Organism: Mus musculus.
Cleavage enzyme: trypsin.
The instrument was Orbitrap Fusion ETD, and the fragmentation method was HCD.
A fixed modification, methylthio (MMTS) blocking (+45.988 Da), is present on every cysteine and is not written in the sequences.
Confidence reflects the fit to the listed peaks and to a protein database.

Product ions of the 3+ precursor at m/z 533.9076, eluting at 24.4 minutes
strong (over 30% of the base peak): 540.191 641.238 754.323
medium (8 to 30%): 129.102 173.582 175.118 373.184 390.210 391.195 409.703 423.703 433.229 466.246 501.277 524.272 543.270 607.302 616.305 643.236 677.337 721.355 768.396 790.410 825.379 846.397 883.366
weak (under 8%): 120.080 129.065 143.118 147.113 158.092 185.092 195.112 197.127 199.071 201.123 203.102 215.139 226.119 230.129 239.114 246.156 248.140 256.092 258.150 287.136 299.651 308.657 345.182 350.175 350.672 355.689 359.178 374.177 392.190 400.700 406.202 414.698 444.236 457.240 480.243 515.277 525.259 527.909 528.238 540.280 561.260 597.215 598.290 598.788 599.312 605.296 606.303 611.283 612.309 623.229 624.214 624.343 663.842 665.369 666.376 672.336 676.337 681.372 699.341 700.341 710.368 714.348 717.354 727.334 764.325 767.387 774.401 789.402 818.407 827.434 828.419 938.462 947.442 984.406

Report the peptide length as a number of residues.
13 residues in total.

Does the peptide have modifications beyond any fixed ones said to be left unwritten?
No reportable modification.

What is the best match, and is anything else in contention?
RTDKDTEITCSER - 99%

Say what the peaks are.
158.092 y1-17, 175.118 y1, 197.127 int(IT-18), 215.139 int(IT), 287.136 y2-17, 299.651 b5-18^2, 308.657 b5^2, 350.175 b6-18^2, 350.672 b6-17^2, 359.178 b6^2, 373.184 b3, 391.195 y3, 414.698 b7-18^2, 423.703 b7^2, 480.243 b8^2, 501.277 b4, 527.909 prec-18^3, 528.238 prec-17^3, 540.191 y4, 598.290 b5-18, 616.305 b5, 623.229 y5-18, 624.214 y5-17, 641.238 y5, 699.341 b6-18, 717.354 b6, 754.323 y6, 818.407 a7, 846.397 b7, 883.366 y7, 984.406 y8

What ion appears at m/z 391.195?
The ion y3 accounts for m/z 391.195: the last 3 residues (SER), charge 1+.

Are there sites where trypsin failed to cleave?
It contains 2, located after R1 and K4.